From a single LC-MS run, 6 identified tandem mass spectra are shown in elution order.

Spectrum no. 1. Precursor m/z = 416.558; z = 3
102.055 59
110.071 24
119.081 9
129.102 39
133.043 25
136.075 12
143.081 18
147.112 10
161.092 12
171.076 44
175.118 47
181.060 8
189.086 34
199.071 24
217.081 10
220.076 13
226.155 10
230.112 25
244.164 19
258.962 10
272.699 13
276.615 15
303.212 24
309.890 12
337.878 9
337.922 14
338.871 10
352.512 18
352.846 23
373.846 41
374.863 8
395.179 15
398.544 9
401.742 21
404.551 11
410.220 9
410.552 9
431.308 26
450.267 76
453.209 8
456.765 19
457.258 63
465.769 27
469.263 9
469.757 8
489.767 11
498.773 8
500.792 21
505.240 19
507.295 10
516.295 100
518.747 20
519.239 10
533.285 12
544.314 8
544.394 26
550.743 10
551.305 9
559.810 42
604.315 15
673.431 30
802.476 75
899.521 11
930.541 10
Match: (ac)-SSTQEEIKKR
Conf.: 99%
Taxon: Homo sapiens
Annotation: 516.295: y8²⁺, 802.476: y6, 457.258: y7-NH3²⁺, 102.055: a1, 175.118: y1, 559.810: y9²⁺, 189.086: a2, 673.431: y5, 465.769: y7²⁺, 544.394: y4, 431.308: y3, 230.112: int(TQ), 303.212: y2, 199.071: b2-H2O, 401.742: y6²⁺, 456.765: y7-H2O²⁺, 272.699: y4²⁺, 930.541: y7, 217.081: b2, 507.295: y8-H2O²⁺, 410.552: parent-H2O³⁺

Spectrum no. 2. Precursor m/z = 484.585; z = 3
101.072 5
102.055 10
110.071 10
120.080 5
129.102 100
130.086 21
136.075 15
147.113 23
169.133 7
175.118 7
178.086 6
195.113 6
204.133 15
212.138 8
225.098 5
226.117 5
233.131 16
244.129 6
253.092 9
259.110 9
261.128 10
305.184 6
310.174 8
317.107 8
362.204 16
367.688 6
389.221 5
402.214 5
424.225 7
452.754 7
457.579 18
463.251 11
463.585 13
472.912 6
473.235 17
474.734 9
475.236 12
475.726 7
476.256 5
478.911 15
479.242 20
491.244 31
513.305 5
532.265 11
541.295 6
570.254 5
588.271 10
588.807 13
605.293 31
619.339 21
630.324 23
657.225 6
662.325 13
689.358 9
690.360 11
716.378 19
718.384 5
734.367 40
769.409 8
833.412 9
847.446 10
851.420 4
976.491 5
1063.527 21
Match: KM(ox)ISEIDKEGTGK
Conf.: 99%
Taxon: Homo sapiens
Annotation: 129.102: y1-H2O, 734.367: y7, 491.244: y5, 605.293: b5, 147.113: y1, 630.324: y12-CH4SO²⁺, 1063.527: y10, 619.339: y6, 130.086: y1-NH3, 479.242: parent-NH3³⁺ isotope, 473.235: y5-H2O, 362.204: y4, 233.131: int(M(ox)I-CO), 478.911: parent-NH3³⁺, 204.133: y2, 463.585: parent-CH4SO³⁺ isotope, 662.325: y12²⁺, 588.807: y11²⁺, 463.251: parent-CH4SO³⁺, 532.265: y10²⁺, 847.446: y8, 588.271: b5-NH3, 261.128: int(M(ox)I), 102.055: Imm-E, 259.110: b2-NH3, 833.412: b7, 310.174: y6²⁺, 212.138: b2-CH4SO, 769.409: b7-CH4SO, 424.225: y8²⁺, 305.184: y3, 195.113: b3²⁺, 244.129: int(DK), 541.295: b5-CH4SO, 367.688: y7²⁺, 976.491: y9, 476.256: b4, 389.221: b3, 718.384: b6

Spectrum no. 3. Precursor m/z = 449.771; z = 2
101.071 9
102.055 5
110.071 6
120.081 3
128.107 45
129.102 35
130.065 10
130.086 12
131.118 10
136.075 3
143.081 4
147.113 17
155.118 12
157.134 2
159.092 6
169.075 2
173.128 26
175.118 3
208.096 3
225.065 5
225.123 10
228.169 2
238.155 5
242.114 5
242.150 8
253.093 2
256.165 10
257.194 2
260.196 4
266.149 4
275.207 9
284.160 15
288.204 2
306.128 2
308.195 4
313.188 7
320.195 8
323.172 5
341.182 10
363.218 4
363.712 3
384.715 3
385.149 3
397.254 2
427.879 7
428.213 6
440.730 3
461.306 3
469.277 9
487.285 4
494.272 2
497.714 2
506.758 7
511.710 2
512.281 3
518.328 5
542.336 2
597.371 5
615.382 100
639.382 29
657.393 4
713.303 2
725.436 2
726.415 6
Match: (ac)-LQPGSVKK
Conf.: 99%
Annotation: 615.382: y6, 128.107: a1, 129.102: y1-H2O, 147.113: y1, 284.160: b2, 130.086: y1-NH3, 256.165: a2, 341.182: int(PGSV), 101.071: Imm-Q, 469.277: int(PGSVK), 275.207: y2, 726.415: y7-NH3, 242.114: int(PGS), 597.371: y6-H2O, 518.328: y5, 308.195: y6²⁺, 266.149: b2-H2O, 363.218: y7-H2O²⁺, 363.712: y7-NH3²⁺, 461.306: y4, 725.436: y7-H2O, 228.169: int(VK)

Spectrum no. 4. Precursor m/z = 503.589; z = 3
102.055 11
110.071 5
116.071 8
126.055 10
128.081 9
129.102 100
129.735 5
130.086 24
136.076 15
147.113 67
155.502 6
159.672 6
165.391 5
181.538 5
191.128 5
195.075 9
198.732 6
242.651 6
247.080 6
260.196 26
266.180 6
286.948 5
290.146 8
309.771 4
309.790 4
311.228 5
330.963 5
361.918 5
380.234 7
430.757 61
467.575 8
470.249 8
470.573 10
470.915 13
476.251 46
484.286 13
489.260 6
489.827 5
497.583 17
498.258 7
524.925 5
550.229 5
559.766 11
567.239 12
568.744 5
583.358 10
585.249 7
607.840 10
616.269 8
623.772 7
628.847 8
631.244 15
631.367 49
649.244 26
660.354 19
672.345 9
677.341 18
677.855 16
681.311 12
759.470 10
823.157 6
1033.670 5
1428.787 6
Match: (ac)-M(ox)SEKDTKEEILK
Conf.: 99%
Annotation: 129.102: y1-H2O, 147.113: y1, 430.757: y7²⁺, 631.367: y5, 649.244: b5, 260.196: y2, 130.086: y1-NH3, 660.354: y11²⁺, 497.583: parent-H2O³⁺, 631.244: b5-H2O, 102.055: Imm-E, 607.840: y10-H2O²⁺, 759.470: y6, 616.269: b10-H2O²⁺, 585.249: b5-CH4SO, 380.234: y6²⁺, 568.744: b9²⁺

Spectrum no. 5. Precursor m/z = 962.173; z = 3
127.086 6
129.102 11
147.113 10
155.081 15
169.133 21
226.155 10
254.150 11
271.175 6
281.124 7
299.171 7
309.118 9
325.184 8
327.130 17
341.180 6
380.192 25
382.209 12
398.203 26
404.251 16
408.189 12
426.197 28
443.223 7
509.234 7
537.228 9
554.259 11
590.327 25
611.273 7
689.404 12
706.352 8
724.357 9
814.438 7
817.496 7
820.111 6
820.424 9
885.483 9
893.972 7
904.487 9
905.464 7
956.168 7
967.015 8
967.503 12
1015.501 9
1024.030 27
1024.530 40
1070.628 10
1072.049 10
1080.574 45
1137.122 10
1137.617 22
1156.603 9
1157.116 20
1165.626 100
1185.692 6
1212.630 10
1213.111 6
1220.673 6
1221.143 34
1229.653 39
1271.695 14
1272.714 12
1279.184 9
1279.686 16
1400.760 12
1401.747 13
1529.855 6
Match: GDGPVQGIINFEQKESNGPVKVWGSIK with an M+1 precursor
Conf.: 90%
Taxon: Homo sapiens
Annotation: 1165.626: y21²⁺, 1080.574: y19²⁺, 1024.530: y18²⁺ isotope, 1229.653: y22²⁺, 1221.143: y22-NH3²⁺, 426.197: b5, 1024.030: y18²⁺, 398.203: a5, 590.327: y5, 1137.617: y20²⁺ isotope, 1157.116: y21-NH3²⁺, 327.130: b4, 1279.686: y23²⁺ isotope, 404.251: y4, 155.081: int(GP), 1271.695: y12, 408.189: b5-H2O, 689.404: y6, 1400.760: y13, 382.209: int(GPVQ), 129.102: y1-H2O, 554.259: b6, 254.150: int(GPV), 147.113: y1, 1137.122: y20²⁺, 1070.628: y10, 1072.049: y19-NH3²⁺, 724.357: b8, 537.228: b6-NH3, 885.483: y24³⁺, 1156.603: y21-H2O²⁺, 1279.184: y23²⁺, 904.487: y25³⁺, 309.118: b4-H2O, 1015.501: y18-NH3²⁺, 820.424: b9-NH3, 967.015: y17²⁺, 706.352: b8-H2O, 325.184: int(PVQ), 817.496: y7, 299.171: int(QGI), 611.273: b7, 956.168: parent-NH3³⁺, 127.086: int(GP-CO), 1220.673: y22-H2O²⁺

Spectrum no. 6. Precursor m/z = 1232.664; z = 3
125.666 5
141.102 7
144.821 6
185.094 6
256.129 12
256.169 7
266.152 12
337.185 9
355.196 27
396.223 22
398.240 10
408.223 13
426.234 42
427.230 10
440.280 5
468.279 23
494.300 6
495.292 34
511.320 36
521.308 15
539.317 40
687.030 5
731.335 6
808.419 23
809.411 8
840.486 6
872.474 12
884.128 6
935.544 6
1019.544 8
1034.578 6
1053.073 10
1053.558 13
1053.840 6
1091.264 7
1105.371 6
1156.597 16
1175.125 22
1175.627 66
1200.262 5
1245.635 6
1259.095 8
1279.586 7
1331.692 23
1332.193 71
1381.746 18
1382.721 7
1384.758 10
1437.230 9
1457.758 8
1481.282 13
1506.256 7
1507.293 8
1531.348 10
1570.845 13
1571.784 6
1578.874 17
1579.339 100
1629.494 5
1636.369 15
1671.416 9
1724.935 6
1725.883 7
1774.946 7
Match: APSVALPVAQ(deam)VPTDPGHFSVLLDVKHFSPEEIAVK
Conf.: 90%
Taxon: Homo sapiens
Annotation: 1579.339: y29²⁺, 1332.193: y24²⁺ isotope, 426.234: b5, 539.317: b6, 511.320: a6, 355.196: b4, 1331.692: y24²⁺, 468.279: int(PSVAL), 1175.125: y21²⁺, 1156.597: y10, 521.308: b6-H2O, 1481.282: y27²⁺, 1570.845: y29-NH3²⁺, 408.223: b5-H2O, 872.474: y8, 256.129: b3, 398.240: a5, 337.185: b4-H2O, 1671.416: y31²⁺, 1437.230: y26-NH3²⁺, 1019.544: y9, 141.102: a2, 1725.883: b33²⁺, 1034.578: b11, 1724.935: y15

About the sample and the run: The sample material stems from Homo sapiens. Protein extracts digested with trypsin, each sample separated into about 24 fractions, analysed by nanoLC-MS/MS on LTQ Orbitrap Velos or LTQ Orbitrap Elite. Digestion enzyme: trypsin. The data were collected using HCD fragmentation.